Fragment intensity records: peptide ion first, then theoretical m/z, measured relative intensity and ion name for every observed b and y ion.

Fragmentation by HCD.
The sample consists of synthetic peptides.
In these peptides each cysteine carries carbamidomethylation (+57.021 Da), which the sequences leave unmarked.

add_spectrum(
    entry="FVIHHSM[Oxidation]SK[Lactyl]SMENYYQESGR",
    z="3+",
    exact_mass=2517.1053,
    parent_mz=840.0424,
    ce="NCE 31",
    mz=[175.119, 232.140, 247.144, 288.640, 319.172, 360.228, 361.193, 370.172, 448.215, 497.287, 573.247, 576.274, 578.284, 621.800, 634.346, 687.321, 739.337, 751.842, 808.863, 890.395, 902.400, 955.445, 1011.420, 1016.443, 1136.491, 1145.486, 1155.562, 1276.526, 1363.558],
    intensity=[92.6, 3.9, 39.8, 2.1, 22.4, 0.8, 11.8, 3.2, 22.2, 0.9, 1.8, 23.2, 19.6, 13.7, 15.5, 6.7, 100.0, 16.0, 16.4, 10.7, 27.0, 1.8, 1.1, 17.8, 8.4, 19.1, 3.0, 9.2, 34.2],
    annotation=["y1", "y2", "b2", "y5(2+)", "y3", "b3", "b6(2+)", "y6(2+)", "y4", "b4", "y9(2+)", "y5", "b9(2+)", "b10(2+)", "b5", "b11(2+)", "y6", "b12(2+)", "b13(2+)", "b14(2+)", "y7", "b8", "y16(2+)", "y8", "y18(2+)", "y9", "b9", "y10", "y11"]
)

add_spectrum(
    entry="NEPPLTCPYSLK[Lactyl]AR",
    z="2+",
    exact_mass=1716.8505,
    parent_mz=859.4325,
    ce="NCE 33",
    mz=[175.119, 244.093, 246.156, 341.146, 906.504],
    intensity=[100.0, 12.9, 8.1, 13.5, 56.2],
    annotation=["y1", "b2", "y2", "b3", "y7"]
)

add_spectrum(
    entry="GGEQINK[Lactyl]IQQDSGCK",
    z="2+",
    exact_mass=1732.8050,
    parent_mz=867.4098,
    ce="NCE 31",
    mz=[115.050, 147.113, 244.093, 364.165, 372.151, 451.197, 485.235, 599.278, 642.315, 681.838, 714.342, 745.867, 799.394, 912.479, 1040.537, 1135.541, 1168.596, 1249.584, 1283.623],
    intensity=[36.8, 20.2, 76.9, 22.5, 100.0, 1.5, 33.3, 13.8, 0.7, 3.5, 0.1, 0.4, 30.3, 10.3, 3.0, 0.3, 0.6, 0.2, 0.3],
    annotation=["b2", "y1", "b3", "y3", "b4", "y4", "b5", "b6", "b11(2+)", "y11(2+)", "b13(2+)", "y12(2+)", "b7", "b8", "b9", "y9", "b10", "y10", "b11"]
)

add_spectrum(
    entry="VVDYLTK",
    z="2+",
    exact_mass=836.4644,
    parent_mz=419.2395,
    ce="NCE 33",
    mz=[147.113, 199.144, 248.160, 314.171, 361.245, 524.308, 639.335, 738.403],
    intensity=[43.0, 21.0, 100.0, 5.5, 35.7, 38.4, 84.0, 43.7],
    annotation=["y1", "b2", "y2", "b3", "y3", "y4", "y5", "y6"]
)

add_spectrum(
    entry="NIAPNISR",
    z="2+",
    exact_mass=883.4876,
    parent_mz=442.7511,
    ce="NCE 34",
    mz=[175.119, 228.134, 262.151, 293.669, 299.171, 329.188, 375.235, 396.224, 489.278, 586.331, 657.368, 710.383, 770.452],
    intensity=[19.4, 30.9, 4.0, 14.3, 8.7, 1.2, 4.0, 2.8, 10.5, 89.4, 100.0, 0.4, 1.6],
    annotation=["y1", "b2", "y2", "y5(2+)", "b3", "y6(2+)", "y3", "b4", "y4", "y5", "y6", "b7", "y7"]
)

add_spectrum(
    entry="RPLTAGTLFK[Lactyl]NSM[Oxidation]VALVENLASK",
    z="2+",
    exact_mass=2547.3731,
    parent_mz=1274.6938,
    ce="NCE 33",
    mz=[147.113, 234.145, 305.182, 418.266, 532.309, 661.352, 679.875, 697.399, 760.420, 810.483, 838.445, 873.504, 894.987, 944.522, 944.541, 957.552, 1157.668, 1271.711, 1358.743],
    intensity=[23.8, 64.4, 100.0, 63.2, 72.9, 73.9, 39.5, 24.1, 26.9, 58.8, 90.4, 38.1, 32.3, 54.7, 54.7, 54.9, 92.8, 77.1, 41.6],
    annotation=["y1", "y2", "y3", "y4", "y5", "y6", "b12(2+)", "b7", "y7", "b8", "b15(2+)", "y8", "b16(2+)", "b17(2+)", "y9", "b9", "b10", "b11", "b12"]
)

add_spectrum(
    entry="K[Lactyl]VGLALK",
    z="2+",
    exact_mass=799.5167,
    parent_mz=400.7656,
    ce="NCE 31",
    mz=[147.113, 260.197, 300.192, 300.708, 331.234, 357.213, 444.318, 470.297, 501.340, 541.334, 600.408, 654.419],
    intensity=[100.0, 4.3, 4.6, 0.3, 3.4, 3.4, 3.1, 1.2, 23.6, 1.3, 8.5, 0.6],
    annotation=["y1", "y2", "b2", "y6(2+)", "y3", "b3", "y4", "b4", "y5", "b5", "y6", "b6"]
)